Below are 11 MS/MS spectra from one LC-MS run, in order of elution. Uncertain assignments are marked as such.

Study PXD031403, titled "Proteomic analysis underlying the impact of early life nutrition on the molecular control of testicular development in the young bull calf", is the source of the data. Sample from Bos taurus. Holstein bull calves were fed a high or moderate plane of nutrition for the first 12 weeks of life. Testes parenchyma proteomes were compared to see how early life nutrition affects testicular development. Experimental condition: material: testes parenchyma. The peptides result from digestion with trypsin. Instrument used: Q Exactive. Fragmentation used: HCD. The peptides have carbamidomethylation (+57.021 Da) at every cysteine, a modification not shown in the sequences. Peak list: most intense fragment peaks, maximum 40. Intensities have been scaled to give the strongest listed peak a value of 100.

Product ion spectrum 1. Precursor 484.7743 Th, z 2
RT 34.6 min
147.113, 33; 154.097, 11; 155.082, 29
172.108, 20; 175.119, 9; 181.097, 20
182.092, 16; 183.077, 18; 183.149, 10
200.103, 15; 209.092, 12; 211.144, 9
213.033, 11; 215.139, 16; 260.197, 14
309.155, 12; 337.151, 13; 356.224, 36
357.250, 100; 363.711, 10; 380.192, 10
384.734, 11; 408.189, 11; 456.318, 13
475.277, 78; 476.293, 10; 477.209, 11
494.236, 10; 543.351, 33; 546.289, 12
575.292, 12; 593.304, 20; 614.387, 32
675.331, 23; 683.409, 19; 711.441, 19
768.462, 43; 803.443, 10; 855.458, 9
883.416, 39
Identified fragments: 147.113 = y(1) +K; 260.197 = y(2) +L; 683.409 = y(7); 855.458 = y(9) +GD
Best hit: LGDPTGPALK
Estimated confidence: 90%
Alternatives: none close
Monoisotopic mass: 967.5338 Da
Precursor error: +0.2 ppm
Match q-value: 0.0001
Looks chimeric with: QAGPASVPLK (2+), giving 200.103 = b(2); 357.250 = y(3); 456.318 = y(4); 543.351 = y(5); 614.387 = y(6); 711.441 = y(7); 768.462 = y(8)

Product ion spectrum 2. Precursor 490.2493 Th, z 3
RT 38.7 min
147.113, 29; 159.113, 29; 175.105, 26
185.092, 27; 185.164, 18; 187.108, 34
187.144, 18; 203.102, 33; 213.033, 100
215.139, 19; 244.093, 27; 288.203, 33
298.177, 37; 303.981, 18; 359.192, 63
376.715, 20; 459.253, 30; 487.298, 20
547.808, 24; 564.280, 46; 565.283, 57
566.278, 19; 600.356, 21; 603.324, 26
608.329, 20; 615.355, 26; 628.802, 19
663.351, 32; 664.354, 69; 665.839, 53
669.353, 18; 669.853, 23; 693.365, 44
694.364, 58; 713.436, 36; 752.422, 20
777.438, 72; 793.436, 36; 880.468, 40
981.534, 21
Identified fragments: 487.298 = y(4); 615.355 = y(5) +Q; 752.422 = y(6) +H; 376.715 = y(6)++; 981.534 = y(9) +SAA; 547.808 = y(10)++ +L; 669.353 = y(12)++ +DQ; 603.324 = y(11)-NH3++; 669.853 = y(12)++ isotope
Best hit: MDQLSAAHQALQR
Estimated confidence: 90%
Alternatives: none close
Monoisotopic mass: 1467.7252 Da
Precursor error: +0.6 ppm
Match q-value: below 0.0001

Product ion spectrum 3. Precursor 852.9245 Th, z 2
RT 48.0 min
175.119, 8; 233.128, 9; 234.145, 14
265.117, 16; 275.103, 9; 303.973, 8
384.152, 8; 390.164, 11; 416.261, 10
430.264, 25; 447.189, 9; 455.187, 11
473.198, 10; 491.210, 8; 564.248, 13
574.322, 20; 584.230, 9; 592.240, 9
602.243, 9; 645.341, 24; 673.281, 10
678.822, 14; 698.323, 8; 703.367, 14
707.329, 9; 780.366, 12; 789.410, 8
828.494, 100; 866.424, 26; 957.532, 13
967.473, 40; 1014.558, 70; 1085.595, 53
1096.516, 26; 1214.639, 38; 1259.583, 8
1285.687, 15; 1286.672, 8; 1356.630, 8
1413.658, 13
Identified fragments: 175.119 = y(1) +R; 416.261 = y(3) +LQ; 828.494 = y(7); 957.532 = y(8) +E; 1014.558 = y(9) +G; 1085.595 = y(10) +A; 1214.639 = y(11) +E; 491.210 = b(6); 473.198 = b(6)-H2O; 602.243 = b(7)-H2O; 673.281 = b(8)-H2O
Best hit: TSSGSAEAGEPTTLLQR
Estimated confidence: 99%
Alternatives: none close
Monoisotopic mass: 1703.8326 Da
Precursor error: +1.1 ppm
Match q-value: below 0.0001
Looks chimeric with: EYGPYETYEGSPVSK (2+), giving 234.145 = y(2); 430.264 = y(4); 447.189 = b(4); 574.322 = y(6); 703.367 = y(7); 866.424 = y(8); 967.473 = y(9); 1096.516 = y(10); 1259.583 = y(11); 1356.630 = y(12); 1413.658 = y(13)

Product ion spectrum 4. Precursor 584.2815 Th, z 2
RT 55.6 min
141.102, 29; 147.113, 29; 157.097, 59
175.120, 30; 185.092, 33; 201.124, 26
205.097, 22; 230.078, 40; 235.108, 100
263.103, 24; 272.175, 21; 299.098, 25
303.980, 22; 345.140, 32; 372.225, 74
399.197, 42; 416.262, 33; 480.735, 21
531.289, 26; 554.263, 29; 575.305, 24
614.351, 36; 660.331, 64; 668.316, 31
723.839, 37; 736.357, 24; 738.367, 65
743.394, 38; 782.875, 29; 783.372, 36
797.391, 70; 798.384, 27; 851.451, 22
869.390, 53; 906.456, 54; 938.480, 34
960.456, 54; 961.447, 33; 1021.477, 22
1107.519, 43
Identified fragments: 147.113 = y(1) +K; 575.305 = y(5); 738.367 = y(6) +Y; 851.451 = y(7) +I; 938.480 = y(8) +S; 230.078 = b(2) +ND; 299.098 = b(3)-H2O
Best hit: NDSIYDALEK
Estimated confidence: 99%
Alternatives: none close
Monoisotopic mass: 1166.5455 Da
Precursor error: +2.5 ppm
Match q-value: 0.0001
Looks chimeric with: SPTQDIFYHEDQIR (3+), giving 175.120 = y(1); 185.092 = b(2); 416.262 = y(3); 531.289 = y(4); 660.331 = y(5); 797.391 = y(6); 960.456 = y(7); 1107.519 = y(8)

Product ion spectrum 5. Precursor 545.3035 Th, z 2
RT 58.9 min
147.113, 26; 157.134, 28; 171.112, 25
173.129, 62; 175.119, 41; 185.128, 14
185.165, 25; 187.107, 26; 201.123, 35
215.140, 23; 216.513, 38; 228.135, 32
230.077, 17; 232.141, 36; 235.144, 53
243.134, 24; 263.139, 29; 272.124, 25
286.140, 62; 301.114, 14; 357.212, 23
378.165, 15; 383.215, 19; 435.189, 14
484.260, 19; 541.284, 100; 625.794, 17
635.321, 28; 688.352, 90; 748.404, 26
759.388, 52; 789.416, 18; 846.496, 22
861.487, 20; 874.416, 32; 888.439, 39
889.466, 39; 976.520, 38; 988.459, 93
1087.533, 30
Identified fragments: 147.113 = y(1) +K; 889.466 = y(8); 976.520 = y(9) +S; 201.123 = b(2) +IS; 173.129 = a(2)
Best hit: ISDLCVALAK
Estimated confidence: 90%
Alternatives: none close
Monoisotopic mass: 1088.5900 Da
Precursor error: +2.3 ppm
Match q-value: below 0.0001
Looks chimeric with: LGDVYVNDAFGTAHR (3+), giving 171.112 = b(2); 175.119 = y(1); 286.140 = b(3); 383.215 = y(3); 484.260 = y(4); 541.284 = y(5); 688.352 = y(6); 759.388 = y(7); 874.416 = y(8); 988.459 = y(9); 1087.533 = y(10)

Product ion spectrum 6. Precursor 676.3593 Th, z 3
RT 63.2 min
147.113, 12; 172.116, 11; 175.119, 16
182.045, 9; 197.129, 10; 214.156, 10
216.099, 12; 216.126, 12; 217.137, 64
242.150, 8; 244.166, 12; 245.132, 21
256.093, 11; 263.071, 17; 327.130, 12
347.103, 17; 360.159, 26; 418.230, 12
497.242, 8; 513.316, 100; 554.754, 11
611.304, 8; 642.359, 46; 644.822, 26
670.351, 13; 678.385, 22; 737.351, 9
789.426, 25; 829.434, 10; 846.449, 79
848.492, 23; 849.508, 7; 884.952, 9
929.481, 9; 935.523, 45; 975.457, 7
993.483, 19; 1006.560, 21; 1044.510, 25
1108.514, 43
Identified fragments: 147.113 = y(1) +K; 737.351 = y(6); 975.457 = y(8) +HT; 829.434 = y(15)++; 242.150 = b(2) +QL; 884.952 = y(16)-NH3++; 497.242 = b(5)-NH3; 214.156 = a(2); 670.351 = parent-H2O+++
Best hit: QLQGSVLQVVHTPENYSK
Estimated confidence: 90%
Alternatives: none close
Monoisotopic mass: 2026.0484 Da
Precursor error: +3.8 ppm
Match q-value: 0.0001

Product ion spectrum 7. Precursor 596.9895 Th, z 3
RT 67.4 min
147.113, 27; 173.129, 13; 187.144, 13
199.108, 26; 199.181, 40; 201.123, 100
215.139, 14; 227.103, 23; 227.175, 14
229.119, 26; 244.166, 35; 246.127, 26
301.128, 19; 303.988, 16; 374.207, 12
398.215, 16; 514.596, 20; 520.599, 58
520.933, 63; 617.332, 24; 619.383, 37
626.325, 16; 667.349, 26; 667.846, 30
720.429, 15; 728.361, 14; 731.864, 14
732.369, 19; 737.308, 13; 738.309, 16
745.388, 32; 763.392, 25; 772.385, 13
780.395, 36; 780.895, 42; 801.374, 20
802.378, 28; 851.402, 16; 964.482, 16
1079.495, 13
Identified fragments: 147.113 = y(1) +K; 619.383 = y(5); 720.429 = y(6) +T; 227.175 = b(2) +II; 763.392 = b(13)-H2O++; 199.181 = a(2)
Best hit: IIYHLDGQETPYLVK
Estimated confidence: 90%
Alternatives: none close
Monoisotopic mass: 1787.9458 Da
Precursor error: +0.5 ppm
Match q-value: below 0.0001

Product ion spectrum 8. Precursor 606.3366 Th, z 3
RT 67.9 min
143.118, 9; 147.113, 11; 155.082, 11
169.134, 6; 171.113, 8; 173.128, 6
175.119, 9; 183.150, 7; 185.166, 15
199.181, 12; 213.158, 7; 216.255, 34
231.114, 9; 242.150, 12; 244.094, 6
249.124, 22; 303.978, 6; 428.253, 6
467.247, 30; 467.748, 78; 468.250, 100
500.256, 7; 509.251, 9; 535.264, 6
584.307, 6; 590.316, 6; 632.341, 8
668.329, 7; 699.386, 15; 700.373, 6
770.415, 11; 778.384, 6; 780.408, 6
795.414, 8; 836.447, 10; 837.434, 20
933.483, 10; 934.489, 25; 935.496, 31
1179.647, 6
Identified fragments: 175.119 = y(1) +R; 699.386 = y(6); 770.415 = y(7) +A; 1179.647 = y(11); 171.113 = b(2) +AV; 242.150 = b(3) +A; 934.489 = b(10); 143.118 = a(2)
Best hit: AVAAPVEPAQLAGPELQR
Estimated confidence: 90%
Alternatives: none close
Monoisotopic mass: 1815.9843 Da
Precursor error: +2.0 ppm
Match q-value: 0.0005

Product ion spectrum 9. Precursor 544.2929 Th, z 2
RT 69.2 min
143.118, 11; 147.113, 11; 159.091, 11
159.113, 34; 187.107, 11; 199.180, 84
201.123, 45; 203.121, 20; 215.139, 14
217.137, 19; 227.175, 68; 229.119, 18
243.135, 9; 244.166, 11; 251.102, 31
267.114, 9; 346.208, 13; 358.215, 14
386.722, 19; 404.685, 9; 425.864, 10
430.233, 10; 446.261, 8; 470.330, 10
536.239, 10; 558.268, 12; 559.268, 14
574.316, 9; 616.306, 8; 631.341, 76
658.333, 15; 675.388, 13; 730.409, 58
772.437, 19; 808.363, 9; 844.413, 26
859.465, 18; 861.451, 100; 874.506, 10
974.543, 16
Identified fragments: 147.113 = y(1) +K; 244.166 = y(2) +P; 675.388 = y(6); 772.437 = y(7) +P; 386.722 = y(7)++; 859.465 = y(8) +S; 430.233 = y(8)++; 229.119 = b(2) +DI; 844.413 = b(8); 201.123 = a(2)
Best hit: DISPFGNIPK
Estimated confidence: 99%
Alternatives: none close
Monoisotopic mass: 1086.5710 Da
Precursor error: +0.3 ppm
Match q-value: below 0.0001

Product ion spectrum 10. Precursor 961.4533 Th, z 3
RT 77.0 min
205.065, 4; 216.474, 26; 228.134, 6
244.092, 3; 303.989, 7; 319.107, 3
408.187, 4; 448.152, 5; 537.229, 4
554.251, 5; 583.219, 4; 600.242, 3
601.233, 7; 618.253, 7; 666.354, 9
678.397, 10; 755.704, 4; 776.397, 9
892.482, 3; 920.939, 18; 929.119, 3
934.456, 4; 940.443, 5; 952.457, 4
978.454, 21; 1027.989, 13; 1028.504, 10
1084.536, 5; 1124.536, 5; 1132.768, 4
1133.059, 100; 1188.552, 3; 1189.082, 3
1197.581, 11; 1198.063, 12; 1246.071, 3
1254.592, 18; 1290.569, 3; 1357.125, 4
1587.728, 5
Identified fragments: 678.397 = y(5); 892.482 = y(7) +VD; 666.354 = y(11)++; 776.397 = y(13)++ +GY; 920.939 = y(15)++ +CE; 978.454 = y(16)++ +D; 1027.989 = y(17)++ +V; 1084.536 = y(18)++ +L; 1133.059 = y(19)++ +P; 1197.581 = y(20)++ +E; 1254.592 = y(21)++ +N; 228.134 = b(3) +GIG; 618.253 = b(6) +M(ox)NE; 1124.536 = y(19)-NH3++; 1188.552 = y(20)-H2O++; 1189.082 = y(20)-NH3++; 1246.071 = y(21)-NH3++; 600.242 = b(6)-H2O; 601.233 = b(6)-NH3; 205.065 = int(GM(ox)); 244.092 = int(NE); 319.107 = int(GM(ox)N); 448.152 = int(GM(ox)NE)
Best hit: GIGM(ox)NEPLVDCEGYPRADVDLYQVR
Estimated confidence: 99%
Alternatives: none close
Monoisotopic mass: 2881.3375 Da
Precursor error: +0.2 ppm
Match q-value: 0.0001

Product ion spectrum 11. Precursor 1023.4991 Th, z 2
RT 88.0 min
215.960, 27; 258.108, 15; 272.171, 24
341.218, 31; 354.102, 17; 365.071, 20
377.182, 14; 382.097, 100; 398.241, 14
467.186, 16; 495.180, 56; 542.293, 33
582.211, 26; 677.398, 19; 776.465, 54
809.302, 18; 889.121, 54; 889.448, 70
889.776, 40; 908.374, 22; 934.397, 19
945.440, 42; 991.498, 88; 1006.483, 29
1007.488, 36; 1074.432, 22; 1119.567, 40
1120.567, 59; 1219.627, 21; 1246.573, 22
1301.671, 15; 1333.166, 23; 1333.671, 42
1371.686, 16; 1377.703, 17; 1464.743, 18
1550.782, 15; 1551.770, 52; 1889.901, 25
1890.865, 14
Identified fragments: 1889.901 = y(16); 945.440 = y(16)++; 1371.686 = b(12); 991.498 = parent-CH4SO++
Best hit: RLEDLSESIVNDFAYM(ox)K
Estimated confidence: 60%
Alternatives: another sequence or form [40%]